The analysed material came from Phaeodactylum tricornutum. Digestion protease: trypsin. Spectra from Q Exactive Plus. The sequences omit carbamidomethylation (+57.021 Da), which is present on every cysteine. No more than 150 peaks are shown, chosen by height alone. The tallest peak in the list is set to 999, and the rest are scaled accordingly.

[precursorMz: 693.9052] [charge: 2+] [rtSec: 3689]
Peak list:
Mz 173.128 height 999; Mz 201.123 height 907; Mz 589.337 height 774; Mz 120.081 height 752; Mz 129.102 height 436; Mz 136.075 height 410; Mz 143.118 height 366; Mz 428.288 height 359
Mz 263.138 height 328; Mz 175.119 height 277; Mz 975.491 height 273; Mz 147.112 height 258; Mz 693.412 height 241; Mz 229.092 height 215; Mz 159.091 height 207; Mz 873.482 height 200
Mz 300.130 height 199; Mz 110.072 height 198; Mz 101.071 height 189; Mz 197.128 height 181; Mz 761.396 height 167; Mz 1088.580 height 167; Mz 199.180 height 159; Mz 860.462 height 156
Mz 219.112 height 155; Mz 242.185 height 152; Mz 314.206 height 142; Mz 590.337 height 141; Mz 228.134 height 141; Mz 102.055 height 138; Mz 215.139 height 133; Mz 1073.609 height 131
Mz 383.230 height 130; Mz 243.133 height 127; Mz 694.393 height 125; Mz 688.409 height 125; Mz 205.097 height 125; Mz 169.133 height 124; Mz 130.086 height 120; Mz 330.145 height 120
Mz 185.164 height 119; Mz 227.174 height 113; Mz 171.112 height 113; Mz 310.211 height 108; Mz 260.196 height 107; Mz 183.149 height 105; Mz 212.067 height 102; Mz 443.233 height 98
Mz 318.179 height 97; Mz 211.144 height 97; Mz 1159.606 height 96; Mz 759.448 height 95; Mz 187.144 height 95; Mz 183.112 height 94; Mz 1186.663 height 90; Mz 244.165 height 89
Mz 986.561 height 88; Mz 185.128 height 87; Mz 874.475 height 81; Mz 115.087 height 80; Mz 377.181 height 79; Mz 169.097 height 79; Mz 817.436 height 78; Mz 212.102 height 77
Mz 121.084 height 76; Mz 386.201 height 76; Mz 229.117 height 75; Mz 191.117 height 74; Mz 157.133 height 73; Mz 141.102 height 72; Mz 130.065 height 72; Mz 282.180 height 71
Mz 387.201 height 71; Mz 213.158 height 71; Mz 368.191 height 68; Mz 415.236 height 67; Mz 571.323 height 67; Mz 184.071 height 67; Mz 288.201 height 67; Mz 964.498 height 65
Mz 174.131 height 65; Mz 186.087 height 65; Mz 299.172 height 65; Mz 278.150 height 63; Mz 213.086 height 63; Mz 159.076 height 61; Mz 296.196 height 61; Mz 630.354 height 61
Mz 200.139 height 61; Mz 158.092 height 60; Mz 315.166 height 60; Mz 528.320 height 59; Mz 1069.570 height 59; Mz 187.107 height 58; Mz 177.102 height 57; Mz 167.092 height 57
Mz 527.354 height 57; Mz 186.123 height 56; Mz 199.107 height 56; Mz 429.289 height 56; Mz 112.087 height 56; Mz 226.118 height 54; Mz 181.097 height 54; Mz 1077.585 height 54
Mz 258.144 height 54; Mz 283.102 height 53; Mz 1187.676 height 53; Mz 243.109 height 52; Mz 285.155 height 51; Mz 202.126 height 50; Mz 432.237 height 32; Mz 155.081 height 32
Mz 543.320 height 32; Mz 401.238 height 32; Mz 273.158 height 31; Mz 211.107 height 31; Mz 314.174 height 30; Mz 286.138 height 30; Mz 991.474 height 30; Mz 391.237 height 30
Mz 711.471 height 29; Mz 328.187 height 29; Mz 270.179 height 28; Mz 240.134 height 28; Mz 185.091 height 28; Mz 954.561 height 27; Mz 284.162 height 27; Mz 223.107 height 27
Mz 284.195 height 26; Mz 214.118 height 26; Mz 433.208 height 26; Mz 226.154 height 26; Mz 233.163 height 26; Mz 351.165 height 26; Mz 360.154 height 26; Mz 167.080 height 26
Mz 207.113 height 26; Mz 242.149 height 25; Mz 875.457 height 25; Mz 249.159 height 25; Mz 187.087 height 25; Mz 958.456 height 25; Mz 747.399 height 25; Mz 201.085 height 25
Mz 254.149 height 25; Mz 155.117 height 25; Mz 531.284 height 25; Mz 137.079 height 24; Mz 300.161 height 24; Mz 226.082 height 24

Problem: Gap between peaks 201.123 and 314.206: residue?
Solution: Gap 113.083: leucine or isoleucine (L/I), residue mass 113.084.

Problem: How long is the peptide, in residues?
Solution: Length: 13 residues.

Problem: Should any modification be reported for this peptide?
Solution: None to report.

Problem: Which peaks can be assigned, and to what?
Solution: y1 at 147.112, y2 at 260.196, y3 at 391.237, y5 at 589.337, y6 at 688.409, y7 at 759.448, y8 at 873.482, y9 at 986.561, y10 at 1073.609, y11 at 1186.663, b2 at 201.123, b3 at 314.206, b4 at 401.238, y1-H2O at 129.102, y1-NH3 at 130.086, y2-H2O at 242.185, y5-H2O at 571.323, b2-H2O at 183.112, b3-H2O at 296.196, b4-H2O at 383.230, a2 at 173.128, int. NAV at 285.155, int. LNA at 299.172, int. SLN at 315.166, int. PTM at 330.145, int. SLNA at 386.201, int. PTML at 443.233, a2 13C at 174.131, b2 13C at 202.126, y5 13C at 590.337, y11 13C at 1187.676

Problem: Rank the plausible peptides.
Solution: TVLSLNAVPTMLK 99%

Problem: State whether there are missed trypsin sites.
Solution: Count: 0.

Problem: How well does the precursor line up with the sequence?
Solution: theoretical_mz=693.9049; error=+0.4 ppm.

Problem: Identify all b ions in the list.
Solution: b2, b3 and b4.